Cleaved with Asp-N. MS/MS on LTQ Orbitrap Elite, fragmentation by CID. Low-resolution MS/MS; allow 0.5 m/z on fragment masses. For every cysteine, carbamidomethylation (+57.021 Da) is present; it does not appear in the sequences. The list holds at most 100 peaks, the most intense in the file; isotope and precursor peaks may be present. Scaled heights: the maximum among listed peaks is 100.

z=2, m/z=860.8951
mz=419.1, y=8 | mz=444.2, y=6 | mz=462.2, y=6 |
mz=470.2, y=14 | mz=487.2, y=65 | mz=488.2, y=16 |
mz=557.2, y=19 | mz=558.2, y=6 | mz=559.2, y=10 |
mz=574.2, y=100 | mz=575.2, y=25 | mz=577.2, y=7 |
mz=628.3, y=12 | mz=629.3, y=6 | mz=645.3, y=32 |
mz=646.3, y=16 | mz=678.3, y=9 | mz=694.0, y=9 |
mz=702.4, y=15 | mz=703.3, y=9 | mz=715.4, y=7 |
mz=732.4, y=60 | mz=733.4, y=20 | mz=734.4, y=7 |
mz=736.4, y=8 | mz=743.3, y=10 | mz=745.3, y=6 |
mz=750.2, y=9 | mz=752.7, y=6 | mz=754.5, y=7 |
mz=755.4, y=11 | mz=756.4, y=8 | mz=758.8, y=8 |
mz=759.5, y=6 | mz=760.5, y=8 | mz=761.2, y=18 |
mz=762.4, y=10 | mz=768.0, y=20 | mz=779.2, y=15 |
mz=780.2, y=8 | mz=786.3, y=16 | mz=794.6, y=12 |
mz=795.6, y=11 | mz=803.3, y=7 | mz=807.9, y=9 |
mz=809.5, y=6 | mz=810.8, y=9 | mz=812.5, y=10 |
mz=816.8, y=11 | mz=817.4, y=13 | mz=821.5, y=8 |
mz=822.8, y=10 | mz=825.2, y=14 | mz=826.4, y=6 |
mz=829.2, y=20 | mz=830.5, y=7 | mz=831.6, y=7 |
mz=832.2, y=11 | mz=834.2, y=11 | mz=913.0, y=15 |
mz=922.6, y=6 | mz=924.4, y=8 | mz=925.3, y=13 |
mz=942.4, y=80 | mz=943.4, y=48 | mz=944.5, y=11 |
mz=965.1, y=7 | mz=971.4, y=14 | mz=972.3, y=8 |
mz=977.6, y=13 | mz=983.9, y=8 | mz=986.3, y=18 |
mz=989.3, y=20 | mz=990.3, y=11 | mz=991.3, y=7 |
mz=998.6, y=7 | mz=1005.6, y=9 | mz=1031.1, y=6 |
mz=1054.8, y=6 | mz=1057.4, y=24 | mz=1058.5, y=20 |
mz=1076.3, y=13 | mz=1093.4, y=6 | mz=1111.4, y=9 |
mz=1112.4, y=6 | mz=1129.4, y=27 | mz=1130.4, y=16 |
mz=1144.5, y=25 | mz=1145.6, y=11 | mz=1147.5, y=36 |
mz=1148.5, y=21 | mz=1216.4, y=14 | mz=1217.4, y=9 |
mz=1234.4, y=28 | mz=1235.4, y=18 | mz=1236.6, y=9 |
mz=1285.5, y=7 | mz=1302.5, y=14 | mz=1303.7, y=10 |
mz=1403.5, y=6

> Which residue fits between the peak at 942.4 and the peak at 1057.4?
The separation is 115.0, consistent with aspartate (D) at residue mass 115.0.

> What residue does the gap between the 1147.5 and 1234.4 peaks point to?
With a residue mass of 87.0, serine (S) matches the gap of 86.9.

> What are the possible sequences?
DAMTGTSDPLSASPRTN 99%

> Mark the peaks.
y5 = 574.2, y9 = 942.4, y4 = 487.2, y7 = 732.4, y9 M+1 = 943.4, b12 = 1147.5, y6 = 645.3, b13 = 1234.4, b12-H2O = 1129.4, y5 M+1 = 575.2, y11 = 1144.5, y10 = 1057.4, b12 M+1 = 1148.5, y10 M+1 = 1058.5, y7 M+1 = 733.4, b10 = 989.3, y5-NH3 = 557.2, b8-H2O = 761.2, b13 M+1 = 1235.4, y4 M+1 = 488.2, b12-H2O M+1 = 1130.4, y14++ = 702.4, b8 = 779.2, y13 = 1302.5, y4-NH3 = 470.2, b10-H2O = 971.4, b13-H2O = 1216.4, y11 M+1 = 1145.6, b10 M+1 = 990.3, b8-H2O M+1 = 762.4, b6-H2O = 559.2, y13 M+1 = 1303.7, b13-H2O M+1 = 1217.4, b10-H2O M+1 = 972.3, b8 M+1 = 780.2, b4 = 419.1, y9-H2O = 924.4, y13-NH3 = 1285.5, y16++ = 803.3, b6 = 577.2, y14 = 1403.5, y5-NH3 M+1 = 558.2

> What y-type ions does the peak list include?
y4, y5, y6, y7, y9, y10, y11, y13, y14 and y16.